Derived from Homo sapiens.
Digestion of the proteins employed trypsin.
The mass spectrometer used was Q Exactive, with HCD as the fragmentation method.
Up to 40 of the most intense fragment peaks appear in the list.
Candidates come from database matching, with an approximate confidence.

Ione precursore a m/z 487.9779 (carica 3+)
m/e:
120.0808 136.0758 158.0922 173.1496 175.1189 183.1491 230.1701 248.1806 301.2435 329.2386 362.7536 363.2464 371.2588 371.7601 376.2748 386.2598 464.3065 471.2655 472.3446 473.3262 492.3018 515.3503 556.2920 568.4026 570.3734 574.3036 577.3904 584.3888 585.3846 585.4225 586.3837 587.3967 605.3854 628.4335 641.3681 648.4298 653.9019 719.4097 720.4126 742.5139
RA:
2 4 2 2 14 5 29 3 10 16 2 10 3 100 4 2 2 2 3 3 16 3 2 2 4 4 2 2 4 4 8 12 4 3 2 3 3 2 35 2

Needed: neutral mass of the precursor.
1460.912 Da. Working: subtract the proton mass 1.00728 from the m/z, then multiply by 3.

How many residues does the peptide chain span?
It has 8 residues.

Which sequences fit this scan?
[+229.1629]-VYIDPLK[+229.1629]R
Conf.: 0.98

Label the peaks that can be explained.
371.76 [y4++] | 720.41 [b4] | 230.17 [intact tag] | 329.24 [b1] | 492.30 [b2] | 175.12 [y1] | 301.24 [a1] | 363.25 [y4-NH3++] | 605.39 [b3] | 136.08 [immonium Y] | 515.35 [y2-NH3] | 628.43 [y3-NH3] | 568.40 [internal PLK[+229.1629]] | 577.39 [a3] | 464.31 [a2] | 158.09 [y1-NH3] | 742.51 [y4]

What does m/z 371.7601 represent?
The peak at m/z 371.7601 is assigned to y4++, which represents the last 4 residues (PLKR), charge 2+.

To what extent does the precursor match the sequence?
m/z calculated: 487.9780. Resulting error: -0.1 ppm.

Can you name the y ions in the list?
y1 and y4.